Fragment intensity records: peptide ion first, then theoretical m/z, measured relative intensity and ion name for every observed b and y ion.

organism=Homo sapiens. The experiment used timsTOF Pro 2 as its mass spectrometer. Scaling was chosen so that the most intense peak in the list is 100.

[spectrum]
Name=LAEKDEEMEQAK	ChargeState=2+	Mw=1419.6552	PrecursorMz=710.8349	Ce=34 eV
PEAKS
{218.150, 63} [y2]
{346.208, 52} [y3]
{442.266, 57} [b4]
{475.251, 58} [y4]
{557.293, 53} [b5]
{606.292, 100} [y5]
{686.336, 79} [b6]
{735.334, 26} [y6]
{815.378, 42} [b7]
{864.377, 45} [y7]
{946.419, 52} [b8]
{979.404, 67} [y8]
{1075.461, 39} [b9]
{1107.499, 62} [y9]
{1203.520, 44} [b10]
{1236.541, 51} [y10]
{1274.557, 56} [b11]
{1307.578, 43} [y11]

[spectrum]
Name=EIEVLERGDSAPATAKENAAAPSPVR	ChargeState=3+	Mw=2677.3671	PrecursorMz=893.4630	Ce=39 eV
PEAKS
{555.325, 21} [y5]
{684.344, 100} [b13^2]
{697.399, 61} [y7]
{740.399, 37} [y15^2]
{768.436, 37} [y8]
{882.479, 56} [y9]
{898.955, 56} [b17^2]
{991.495, 51} [b19^2]
{1011.522, 38} [y10]
{1041.521, 25} [b9]
{1139.617, 42} [y11]
{1154.574, 68} [b23^2]
{1199.590, 37} [b11]

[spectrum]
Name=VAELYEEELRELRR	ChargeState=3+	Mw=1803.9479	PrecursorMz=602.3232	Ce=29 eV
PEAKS
{222.656, 25} [y3^2]
{300.155, 23} [b3]
{365.228, 24} [y5^2]
{413.239, 16} [b4]
{421.770, 27} [y6^2]
{444.304, 9} [y3]
{486.291, 28} [y7^2]
{550.812, 15} [y8^2]
{573.347, 23} [y4]
{615.333, 71} [y9^2]
{616.812, 17} [b10^2]
{696.865, 64} [y10^2]
{753.407, 68} [y11^2]
{815.925, 14} [b13^2]
{817.928, 100} [y12^2]
{834.388, 8} [b7]
{853.447, 50} [y13^2]
{963.431, 18} [b8]

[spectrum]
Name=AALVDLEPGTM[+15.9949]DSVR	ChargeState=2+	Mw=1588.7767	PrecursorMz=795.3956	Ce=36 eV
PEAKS
{256.166, 30} [b3]
{355.234, 21} [b4]
{361.219, 26} [y3]
{470.261, 23} [b5]
{476.246, 45} [y4]
{583.345, 73} [b6]
{623.282, 15} [y5]
{712.388, 44} [b7]
{724.329, 37} [y6]
{781.351, 22} [y7]
{809.440, 12} [b8]
{878.404, 100} [y8]
{967.509, 10} [b10]
{1007.446, 23} [y9]
{1120.530, 3} [y10]
{1235.557, 23} [y11]
{1334.626, 13} [y12]

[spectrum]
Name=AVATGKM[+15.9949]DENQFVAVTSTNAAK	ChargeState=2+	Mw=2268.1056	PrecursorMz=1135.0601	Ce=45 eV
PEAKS
{528.314, 28} [b6]
{591.310, 38} [y6]
{692.357, 57} [y7]
{862.463, 36} [y9]
{919.419, 100} [b9]
{1108.600, 67} [y11]
{1161.521, 13} [b11]

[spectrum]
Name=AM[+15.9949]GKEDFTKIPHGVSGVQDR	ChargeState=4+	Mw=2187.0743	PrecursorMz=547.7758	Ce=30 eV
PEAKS
{259.140, 14} [y4^2]
{276.101, 13} [b3]
{290.146, 16} [y2]
{398.171, 18} [b7^2]
{404.196, 13} [b4]
{418.204, 13} [y3]
{448.695, 13} [b8^2]
{477.741, 21} [y9^2]
{512.742, 17} [b9^2]
{517.273, 19} [y4]
{526.268, 20} [y10^2]
{533.239, 15} [b5]
{569.284, 17} [b10^2]
{574.294, 36} [y5]
{582.810, 12} [y11^2]
{617.810, 11} [b11^2]
{646.857, 14} [y12^2]
{648.266, 9} [b6]
{661.326, 100} [y6]
{697.381, 12} [y13^2]
{714.851, 18} [b13^2]
{760.395, 35} [y7]
{770.915, 14} [y14^2]
{795.334, 19} [b7]
{817.416, 45} [y8]
{828.429, 14} [y15^2]
{836.412, 12} [b16^2]
{885.946, 10} [b17^2]
{892.950, 12} [y16^2]
{896.382, 7} [b8]
{954.475, 9} [y9]
{1024.477, 6} [b9]
{1051.528, 10} [y10]
{1137.561, 5} [b10]
{1164.612, 12} [y11]

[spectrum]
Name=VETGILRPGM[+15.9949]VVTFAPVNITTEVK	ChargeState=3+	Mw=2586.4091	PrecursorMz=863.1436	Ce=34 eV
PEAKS
{500.271, 42} [b5]
{500.787, 73} [y9^2]
{535.787, 58} [b10^2]
{577.319, 33} [y5]
{585.321, 63} [b11^2]
{609.840, 42} [y11^2]
{613.356, 36} [b6]
{634.855, 48} [b12^2]
{660.364, 32} [y12^2]
{685.379, 56} [b13^2]
{709.898, 87} [y13^2]
{758.913, 10} [b14^2]
{759.432, 35} [y14^2]
{769.457, 49} [b7]
{794.432, 54} [b15^2]
{861.461, 65} [y16^2]
{909.987, 52} [y17^2]
{1000.567, 33} [y9]
{1044.580, 72} [y19^2]
{1071.604, 34} [y10]
{1129.632, 10} [y21^2]
{1169.635, 8} [b11]
{1180.156, 100} [y22^2]
{1268.703, 29} [b12]
{1319.721, 36} [y12]
{1587.856, 19} [b15]

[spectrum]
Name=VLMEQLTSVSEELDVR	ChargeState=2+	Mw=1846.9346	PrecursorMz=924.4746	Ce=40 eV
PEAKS
{389.214, 69} [y3]
{601.301, 78} [b5]
{714.385, 100} [b6]
{815.433, 88} [b7]
{847.416, 66} [y7]
{946.484, 75} [y8]
{1033.516, 43} [y9]

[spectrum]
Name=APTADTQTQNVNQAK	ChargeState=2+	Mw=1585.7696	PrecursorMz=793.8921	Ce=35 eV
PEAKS
{270.145, 79} [b3]
{341.182, 92} [b4]
{456.209, 32} [b5]
{460.251, 69} [y4]
{557.257, 100} [b6]
{559.320, 41} [y5]
{673.363, 58} [y6]
{685.315, 15} [b7]
{801.421, 32} [y7]
{902.469, 92} [y8]
{914.421, 72} [b9]
{1030.528, 77} [y9]
{1127.533, 77} [b11]
{1131.575, 15} [y10]
{1246.602, 90} [y11]
{1317.639, 35} [y12]
{1418.687, 66} [y13]

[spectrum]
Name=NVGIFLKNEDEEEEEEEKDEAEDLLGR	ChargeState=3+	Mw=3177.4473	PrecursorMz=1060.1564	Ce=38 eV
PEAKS
{384.224, 46} [b4]
{458.309, 66} [y4]
{531.293, 42} [b5]
{573.293, 100} [y10^2]
{573.336, 43} [y5]
{644.377, 31} [b6]
{702.336, 71} [y12^2]
{772.472, 67} [b7]
{831.379, 71} [y14^2]
{1017.445, 80} [b17^2]
{1203.999, 67} [y20^2]
{1303.567, 66} [b22^2]
{1398.123, 40} [y23^2]

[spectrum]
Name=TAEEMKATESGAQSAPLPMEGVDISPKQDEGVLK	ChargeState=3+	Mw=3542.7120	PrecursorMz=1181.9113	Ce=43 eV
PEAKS
{690.313, 64} [b6]
{761.350, 44} [b7]
{921.469, 75} [y17^2]
{991.440, 53} [b9]
{1026.538, 100} [y19^2]
{1030.469, 100} [b20^2]
{1222.570, 88} [b24^2]
{1392.192, 48} [y27^2]

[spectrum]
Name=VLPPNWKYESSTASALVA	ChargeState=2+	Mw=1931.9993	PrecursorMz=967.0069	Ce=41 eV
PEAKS
{213.160, 100} [b2]
{310.213, 78} [b3]
{632.361, 76} [y7]
{806.425, 57} [y9]
{835.482, 15} [b7]
{1402.700, 32} [b12]
{1631.806, 29} [b15]